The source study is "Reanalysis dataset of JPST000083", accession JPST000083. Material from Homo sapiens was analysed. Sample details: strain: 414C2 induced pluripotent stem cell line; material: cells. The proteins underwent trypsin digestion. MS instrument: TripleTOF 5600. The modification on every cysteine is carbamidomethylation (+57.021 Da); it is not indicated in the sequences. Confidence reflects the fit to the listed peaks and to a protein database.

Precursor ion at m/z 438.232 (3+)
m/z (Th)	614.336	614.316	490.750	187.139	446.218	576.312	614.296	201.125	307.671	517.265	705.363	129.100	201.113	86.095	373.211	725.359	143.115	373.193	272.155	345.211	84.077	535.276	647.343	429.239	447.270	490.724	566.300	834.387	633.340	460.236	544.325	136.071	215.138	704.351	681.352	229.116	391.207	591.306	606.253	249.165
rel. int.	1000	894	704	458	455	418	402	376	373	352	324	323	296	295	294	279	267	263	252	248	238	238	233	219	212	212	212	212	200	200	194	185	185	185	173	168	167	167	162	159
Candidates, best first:
  TLGTPTQPGSTPR (prob. 90%)
Modified residues: none
Elemental formula: C55H93N17O20
Monoisotopic mass: 1311.6783 Da
Bond coverage: 5 of 12
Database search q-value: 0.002
From protein: Nucleoporin NUP35 (NUP35, Q8NFH5)
Residues: 270-282
Neutral mass: 1311.674 Da
Matched peaks: 86.095 (Imm-L/I) | 187.139 (a2) | 215.138 (b2) | 272.155 (b3) | 307.671 (y6^2) | 345.211 (a4) | 373.211 (b4) | 517.265 (y5) | 614.316 (y6) | 681.352 (b7-H2O) | 725.359 (y7-NH3)